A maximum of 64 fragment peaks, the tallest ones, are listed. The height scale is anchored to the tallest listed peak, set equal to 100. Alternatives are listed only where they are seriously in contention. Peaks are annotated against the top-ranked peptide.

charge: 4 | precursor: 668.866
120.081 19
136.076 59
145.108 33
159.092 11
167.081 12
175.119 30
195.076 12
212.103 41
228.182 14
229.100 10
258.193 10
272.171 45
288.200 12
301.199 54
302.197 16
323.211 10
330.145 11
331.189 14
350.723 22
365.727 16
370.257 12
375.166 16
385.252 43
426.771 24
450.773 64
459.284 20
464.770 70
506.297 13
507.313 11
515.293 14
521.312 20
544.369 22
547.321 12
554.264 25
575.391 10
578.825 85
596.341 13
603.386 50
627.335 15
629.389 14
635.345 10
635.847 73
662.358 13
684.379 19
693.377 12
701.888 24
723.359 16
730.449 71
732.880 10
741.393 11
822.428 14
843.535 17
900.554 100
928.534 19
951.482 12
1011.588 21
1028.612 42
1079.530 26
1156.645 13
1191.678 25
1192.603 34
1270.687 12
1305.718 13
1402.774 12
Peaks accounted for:
y6 900.554
b7++ 578.825
b8++ 635.847
y4 730.449
b5++ 464.770
Y immonium 136.076
b2 603.386
y2 272.171
y7 1028.612
NP internal 212.103
whole tag 145.108
y1 175.119
PPMID internal 554.264
y8 1191.678
y10++ 701.888
y3 544.369
b3++ 350.723
y7-NH3 1011.588
WK[iTRAQ4plex] internal 459.284
b6++ 521.312
b5 928.534
b9++ 684.379
y5 843.535
y4++ 365.727
b2++ 302.197
PNY internal 375.166
b8-NH3++ 627.335
GIWK[iTRAQ4plex] internal 629.389
b1 331.189
y8++ 596.341
y9 1305.718
b7 1156.645
y7-NH3++ 506.297
b8 1270.687
K[iTRAQ4plex]P internal 370.257
y10-NH3++ 693.377
y10 1402.774
W immonium 159.092
b10++ 741.393
b10-NH3++ 732.880
a2 575.391
PM internal 229.100
Rank 1: [iTRAQ4plex]-WK[iTRAQ4plex]PPMIDNPNYQGIWK[iTRAQ4plex]PR
Confidence in the match: 99%
Other candidates: nothing close
Modified residues: an iTRAQ 4-plex tag on the N-terminus, an iTRAQ 4-plex tag on K2 and an iTRAQ 4-plex tag on K16; Molecular formula: C117[13C]9H190N31[15N]3O28S; Calculated mass: 2671.4423 Da; Explained intensity: 72%; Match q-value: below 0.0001; Protein: Calnexin (Canx, P35564); Taxon: Mus musculus

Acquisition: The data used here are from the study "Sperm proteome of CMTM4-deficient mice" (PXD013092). Organism of origin: Mus musculus. Experimental condition: material: sperm; itraq mix: Cmtm4 knockout and wild type. The proteins had been digested by trypsin. Instrument of acquisition: Q Exactive.